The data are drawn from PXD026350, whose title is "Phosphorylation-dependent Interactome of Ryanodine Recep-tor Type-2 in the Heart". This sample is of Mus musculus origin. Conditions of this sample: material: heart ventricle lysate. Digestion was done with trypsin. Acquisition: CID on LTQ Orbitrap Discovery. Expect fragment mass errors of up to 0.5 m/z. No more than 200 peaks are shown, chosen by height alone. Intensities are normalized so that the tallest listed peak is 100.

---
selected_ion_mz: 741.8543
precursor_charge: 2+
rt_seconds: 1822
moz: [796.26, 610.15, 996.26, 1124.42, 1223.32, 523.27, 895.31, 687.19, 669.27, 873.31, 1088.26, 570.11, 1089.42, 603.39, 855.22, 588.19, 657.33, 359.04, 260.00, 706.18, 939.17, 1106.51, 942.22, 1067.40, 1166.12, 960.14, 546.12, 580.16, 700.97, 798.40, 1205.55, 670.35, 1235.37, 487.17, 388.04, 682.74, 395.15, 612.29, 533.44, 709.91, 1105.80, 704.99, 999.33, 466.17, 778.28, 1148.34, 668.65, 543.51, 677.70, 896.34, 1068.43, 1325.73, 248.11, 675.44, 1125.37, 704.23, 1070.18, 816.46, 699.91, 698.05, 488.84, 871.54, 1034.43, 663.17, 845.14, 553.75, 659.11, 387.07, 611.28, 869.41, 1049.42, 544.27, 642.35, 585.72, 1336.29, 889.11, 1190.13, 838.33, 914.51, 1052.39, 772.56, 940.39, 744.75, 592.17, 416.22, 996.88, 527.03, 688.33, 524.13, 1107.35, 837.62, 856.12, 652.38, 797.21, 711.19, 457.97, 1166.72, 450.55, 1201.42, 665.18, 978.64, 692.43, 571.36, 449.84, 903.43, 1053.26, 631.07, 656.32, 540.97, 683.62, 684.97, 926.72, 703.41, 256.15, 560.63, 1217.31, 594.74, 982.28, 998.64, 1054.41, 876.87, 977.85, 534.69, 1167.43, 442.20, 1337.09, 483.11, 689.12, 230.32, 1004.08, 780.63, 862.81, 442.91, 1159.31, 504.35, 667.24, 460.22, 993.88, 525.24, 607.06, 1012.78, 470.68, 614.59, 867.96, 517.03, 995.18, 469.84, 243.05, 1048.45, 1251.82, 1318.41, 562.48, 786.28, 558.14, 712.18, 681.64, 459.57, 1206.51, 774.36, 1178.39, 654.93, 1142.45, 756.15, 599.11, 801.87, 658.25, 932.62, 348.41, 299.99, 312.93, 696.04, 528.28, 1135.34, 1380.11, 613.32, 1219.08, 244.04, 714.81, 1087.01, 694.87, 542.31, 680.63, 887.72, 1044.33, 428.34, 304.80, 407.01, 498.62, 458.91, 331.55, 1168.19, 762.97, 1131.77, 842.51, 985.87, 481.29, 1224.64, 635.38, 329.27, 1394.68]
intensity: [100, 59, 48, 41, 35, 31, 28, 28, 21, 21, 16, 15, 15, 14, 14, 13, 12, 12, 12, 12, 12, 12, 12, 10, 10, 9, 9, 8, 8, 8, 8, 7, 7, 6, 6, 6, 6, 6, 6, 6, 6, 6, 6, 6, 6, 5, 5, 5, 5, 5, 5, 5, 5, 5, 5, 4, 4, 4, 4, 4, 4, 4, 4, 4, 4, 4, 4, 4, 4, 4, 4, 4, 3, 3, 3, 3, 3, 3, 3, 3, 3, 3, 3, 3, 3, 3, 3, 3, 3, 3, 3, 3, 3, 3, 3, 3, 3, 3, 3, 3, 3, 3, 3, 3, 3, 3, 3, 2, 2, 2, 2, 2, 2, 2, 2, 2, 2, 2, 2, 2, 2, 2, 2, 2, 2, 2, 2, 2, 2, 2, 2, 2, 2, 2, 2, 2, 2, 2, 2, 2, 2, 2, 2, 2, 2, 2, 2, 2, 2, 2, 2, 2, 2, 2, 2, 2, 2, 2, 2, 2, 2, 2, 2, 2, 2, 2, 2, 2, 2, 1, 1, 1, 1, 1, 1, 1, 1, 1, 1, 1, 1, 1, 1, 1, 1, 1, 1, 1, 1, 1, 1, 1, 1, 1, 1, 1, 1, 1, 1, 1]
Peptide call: VC[Carbamidomethyl]VQTVE[Carbamidomethyl]SGAM[Oxidation]TK
ID confidence: 90%
Other possibilities: n/a
PTMs: carbamidomethylation on C2, carbamidomethylation on E7 and oxidation on M11
Mass error: +5.8 ppm
Explained intensity: 54%
Bonds covered: 10 of 12
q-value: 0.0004
Protein's organism: Mus musculus
Measured neutral mass: 1481.694 Da
Order not shown by the fragments: V1-C2, T12-K13
Fragment ions:
248.11 y2
260.00 b2
359.04 b3
395.15 y3
466.17 y4
487.17 b4
523.27 y5
524.13 y5 isotope
570.11 b5-18
588.19 b5
592.17 y6-18
603.39 y11-18^2
610.15 y6
611.28 y6 isotope
669.27 b6-18
670.35 b6-18 isotope
687.19 b6
688.33 b6 isotope
778.28 y7-18
796.26 y7
797.21 y7 isotope
855.22 b7-18
856.12 b7-18 isotope
873.31 b7
895.31 y8
896.34 y8 isotope
996.26 y9
999.33 b9-18
1088.26 b10
1106.51 y10-18
1124.42 y10
1125.37 y10 isotope
1205.55 y11-18
1223.32 y11
1235.37 b11